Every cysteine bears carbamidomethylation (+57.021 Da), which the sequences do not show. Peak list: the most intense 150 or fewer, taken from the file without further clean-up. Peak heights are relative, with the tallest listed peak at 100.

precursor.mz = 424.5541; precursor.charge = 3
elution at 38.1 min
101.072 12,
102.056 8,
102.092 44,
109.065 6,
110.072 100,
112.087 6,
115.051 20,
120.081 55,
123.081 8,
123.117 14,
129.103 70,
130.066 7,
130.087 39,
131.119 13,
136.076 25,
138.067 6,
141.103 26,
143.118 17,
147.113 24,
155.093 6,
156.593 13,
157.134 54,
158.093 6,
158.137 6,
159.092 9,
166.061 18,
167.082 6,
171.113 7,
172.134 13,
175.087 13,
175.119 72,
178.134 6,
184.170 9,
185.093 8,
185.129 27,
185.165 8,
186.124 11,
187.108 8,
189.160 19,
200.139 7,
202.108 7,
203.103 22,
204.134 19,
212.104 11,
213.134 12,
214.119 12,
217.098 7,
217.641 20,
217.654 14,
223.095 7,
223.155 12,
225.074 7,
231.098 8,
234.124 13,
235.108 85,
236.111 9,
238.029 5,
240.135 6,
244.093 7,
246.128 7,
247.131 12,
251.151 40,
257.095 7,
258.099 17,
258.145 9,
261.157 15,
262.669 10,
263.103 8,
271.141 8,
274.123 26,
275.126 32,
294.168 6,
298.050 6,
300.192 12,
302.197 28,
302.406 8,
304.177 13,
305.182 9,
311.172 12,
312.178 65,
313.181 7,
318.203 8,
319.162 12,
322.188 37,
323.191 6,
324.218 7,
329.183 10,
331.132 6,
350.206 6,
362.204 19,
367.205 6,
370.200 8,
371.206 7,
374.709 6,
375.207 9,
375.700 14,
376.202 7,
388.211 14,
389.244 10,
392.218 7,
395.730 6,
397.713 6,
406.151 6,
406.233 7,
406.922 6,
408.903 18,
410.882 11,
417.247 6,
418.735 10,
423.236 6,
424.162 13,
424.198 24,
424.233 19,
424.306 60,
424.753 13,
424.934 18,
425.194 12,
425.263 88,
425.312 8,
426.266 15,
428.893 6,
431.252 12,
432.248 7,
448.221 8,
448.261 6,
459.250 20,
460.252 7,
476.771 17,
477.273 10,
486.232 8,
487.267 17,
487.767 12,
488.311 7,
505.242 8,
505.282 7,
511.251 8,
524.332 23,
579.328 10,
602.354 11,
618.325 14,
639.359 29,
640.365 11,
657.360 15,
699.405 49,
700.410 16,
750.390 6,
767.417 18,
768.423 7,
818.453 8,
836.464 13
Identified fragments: immonium Q = 101.072, immonium H = 110.072, immonium R-NH3 = 112.087, immonium F = 120.081, y2++ = 156.593, y1-NH3 = 158.093, y1 = 175.119, y3++ = 213.134, a2 = 235.108, a2 isotope = 236.111, y4++ = 262.669, b2 = 263.103, y2-H2O = 294.168, y2 = 312.178, y2 isotope = 313.181, y6-H2O++ = 375.207, y6-NH3++ = 375.700, y6-NH3++ isotope = 376.202, int(K[GG]QD) = 486.232, b3 = 505.242, y7++ = 505.282, y4 = 524.332, y5 = 639.359, y5 isotope = 640.365, y6-NH3 = 750.390, y6 = 767.417, y6 isotope = 768.423
Possible sequences:
  DFK[GG]QDVLHR [0.99]
Mods: a diglycine remnant of ubiquitin on K3
Elemental formula: C55H86N18O17
Mass error: -1.1 ppm

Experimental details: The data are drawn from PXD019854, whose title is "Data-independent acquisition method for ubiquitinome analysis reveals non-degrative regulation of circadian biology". Source organism: Homo sapiens. The study develops a data-independent acquisition workflow for antibody-enriched diGly (ubiquitin remnant) peptides and applies it to TNF signaling and the circadian ubiquitinome in human cell lines. The peptides come from proteins digested with trypsin. The mass spectrometer used was Q Exactive, with HCD as the fragmentation method.